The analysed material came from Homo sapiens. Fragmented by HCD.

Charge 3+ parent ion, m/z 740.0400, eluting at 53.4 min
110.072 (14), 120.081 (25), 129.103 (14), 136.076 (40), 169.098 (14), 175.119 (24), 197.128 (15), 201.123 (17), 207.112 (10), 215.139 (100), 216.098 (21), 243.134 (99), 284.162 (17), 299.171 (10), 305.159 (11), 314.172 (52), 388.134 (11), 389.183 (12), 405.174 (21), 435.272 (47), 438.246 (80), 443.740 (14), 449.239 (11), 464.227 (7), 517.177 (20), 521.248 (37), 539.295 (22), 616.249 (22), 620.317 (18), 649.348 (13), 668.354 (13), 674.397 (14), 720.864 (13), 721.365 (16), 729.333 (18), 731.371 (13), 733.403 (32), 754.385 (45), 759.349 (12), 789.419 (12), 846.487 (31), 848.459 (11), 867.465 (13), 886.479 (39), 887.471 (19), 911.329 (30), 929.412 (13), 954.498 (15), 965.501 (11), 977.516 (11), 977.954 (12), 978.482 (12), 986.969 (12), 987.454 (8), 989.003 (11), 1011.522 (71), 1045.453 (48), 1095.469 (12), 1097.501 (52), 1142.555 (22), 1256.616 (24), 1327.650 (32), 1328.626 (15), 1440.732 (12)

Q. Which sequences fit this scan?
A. LEAYSTLLANMGSLSQTPGHK - very high

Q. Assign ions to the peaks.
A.
| m/z | ion |
|---|---|
| 110.07 | Imm-H |
| 129.10 | y1-H2O |
| 136.08 | Imm-Y |
| 201.12 | int(SL) |
| 215.14 | a2 |
| 216.10 | int(SQ) |
| 243.13 | b2 |
| 299.17 | int(LAN) |
| 314.17 | b3 |
| 389.18 | int(MGSL) |
| 438.25 | y4 |
| 539.30 | y5 |
| 649.35 | y6-H2O |
| 720.86 | y14++ |
| 721.37 | y14++ iso1 |
| 754.39 | y7 |
| 867.47 | y8 |
| 954.50 | y9 |
| 1011.52 | y10 |
| 1142.56 | y11 |
| 1256.62 | y12 |
| 1327.65 | y13 |
| 1440.73 | y14 |

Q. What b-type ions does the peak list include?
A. b2 and b3.

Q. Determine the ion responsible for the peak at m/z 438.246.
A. The peak at m/z 438.246 is the ion y4, which here means the last 4 residues (PGHK), charge 1+.

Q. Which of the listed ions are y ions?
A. y4, y5, y7, y8, y9, y10, y11, y12, y13 and y14.

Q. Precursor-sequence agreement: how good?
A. From the calculated m/z, 740.0439, an error of -5.3 ppm follows.